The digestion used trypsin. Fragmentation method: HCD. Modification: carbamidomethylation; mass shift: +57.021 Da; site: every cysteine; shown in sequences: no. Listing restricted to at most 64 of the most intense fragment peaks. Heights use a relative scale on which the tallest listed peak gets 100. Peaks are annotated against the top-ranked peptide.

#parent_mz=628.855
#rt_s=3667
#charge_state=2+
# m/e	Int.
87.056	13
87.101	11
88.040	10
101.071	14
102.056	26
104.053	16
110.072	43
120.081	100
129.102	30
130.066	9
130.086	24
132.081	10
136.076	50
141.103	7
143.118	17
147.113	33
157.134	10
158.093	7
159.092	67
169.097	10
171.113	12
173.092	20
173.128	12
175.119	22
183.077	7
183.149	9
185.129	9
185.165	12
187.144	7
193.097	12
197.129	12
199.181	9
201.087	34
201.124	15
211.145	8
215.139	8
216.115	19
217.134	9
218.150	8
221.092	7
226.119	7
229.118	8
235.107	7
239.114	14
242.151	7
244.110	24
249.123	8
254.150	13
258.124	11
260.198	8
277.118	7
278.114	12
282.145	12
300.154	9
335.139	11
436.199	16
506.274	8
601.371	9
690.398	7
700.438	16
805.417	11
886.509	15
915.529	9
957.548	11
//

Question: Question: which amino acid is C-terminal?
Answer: K = lysine.

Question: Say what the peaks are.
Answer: 147.113 (y_1); 260.198 (y_2); 601.371 (y_5); 700.438 (y_6); 886.509 (y_7); 957.548 (y_8); 201.087 (b_2); 300.154 (b_3); 129.102 (y_1-H2O); 130.086 (y_1-NH3); 183.077 (b_2-H2O); 282.145 (b_3-H2O); 102.056 (a_1); 173.092 (a_2); 242.151 (int AVA); 87.056 (imm(N)); 159.092 (imm(W))

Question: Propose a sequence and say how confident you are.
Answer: EAVAWVNNLLK (high)

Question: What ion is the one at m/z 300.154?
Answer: m/z 300.154 = b_3; the first 3 residues (EAV), charge 1+.

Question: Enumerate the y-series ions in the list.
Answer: y1, y2, y5, y6, y7 and y8.

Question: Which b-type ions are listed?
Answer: b2 and b3.